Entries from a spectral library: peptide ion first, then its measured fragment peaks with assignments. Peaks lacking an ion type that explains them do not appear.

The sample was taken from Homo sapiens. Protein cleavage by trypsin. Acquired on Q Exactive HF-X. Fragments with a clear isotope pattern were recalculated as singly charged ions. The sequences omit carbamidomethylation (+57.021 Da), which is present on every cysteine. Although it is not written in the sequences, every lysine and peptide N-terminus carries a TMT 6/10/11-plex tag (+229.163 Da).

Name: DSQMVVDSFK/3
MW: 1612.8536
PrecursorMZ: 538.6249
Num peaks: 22
101.071 3 Imm-Q
104.053 26 Imm-M
120.081 36 Imm-F
187.108 2 internal VD-CO
215.103 4 internal VD
230.171 52 whole tag
345.198 6 b1+
376.277 61 y1+
432.231 10 b2+
523.346 23 y2+
532.294 15 a3+
542.279 6 b3-H2O+
560.289 100 b3+
610.378 29 y3+
663.334 20 a4+
691.330 76 b4+
707.394 4 y4-H2O+
725.405 23 y4+
762.404 6 a5+
790.399 7 b5+
806.462 2 y5-H2O+
824.473 4 y5+
Assignment confidence: 99%

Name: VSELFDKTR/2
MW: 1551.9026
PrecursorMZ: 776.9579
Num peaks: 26
102.055 1 Imm-E
112.087 2 Imm-R-NH3
120.081 3 Imm-F
158.093 2 y1-NH3+
175.119 15 y1+
230.171 76 whole tag
276.167 3 y2+
301.244 17 a1+
329.239 16 b1+
416.272 5 b2+
517.319 4 a3+
545.314 11 b3+
616.400 6 y3-NH3+
633.426 24 y3+
658.399 5 b4+
731.426 2 y4-NH3+
767.956 3 precursor-H2O++
805.468 3 b5+
895.523 3 y5+
920.496 13 b6+
1008.607 8 y6+
1137.651 2 y7+
1207.653 3 y8-NH3+
1224.681 15 y8+
1277.755 3 b7+
1552.915 100 precursor+
Assignment confidence: 99%

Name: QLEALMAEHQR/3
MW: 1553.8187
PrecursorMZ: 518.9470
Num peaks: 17
102.055 25 Imm-E
104.053 14 Imm-M
110.071 14 Imm-H
158.093 10 y1-NH3+
175.119 39 y1+
230.171 100 whole tag
286.151 7 y2-NH3+
358.229 26 b1+
440.237 19 y3+
471.314 21 b2+
569.279 9 y4+
600.357 74 b3+
640.318 29 y5+
643.400 12 a4+
671.395 54 b4+
771.359 20 y6+
784.479 16 b5+
Assignment confidence: 99%

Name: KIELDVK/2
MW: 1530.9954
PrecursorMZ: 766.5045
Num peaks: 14
102.055 6 Imm-E
230.171 100 whole tag
376.277 23 y1+
475.346 25 y2+
559.436 3 a1+
587.430 11 b1+
700.515 3 b2+
703.458 3 y4+
829.559 7 b3+
832.502 3 y5+
945.585 4 y6+
1057.670 23 b5+
1156.738 4 b6+
1532.008 93 precursor+
Assignment confidence: 95%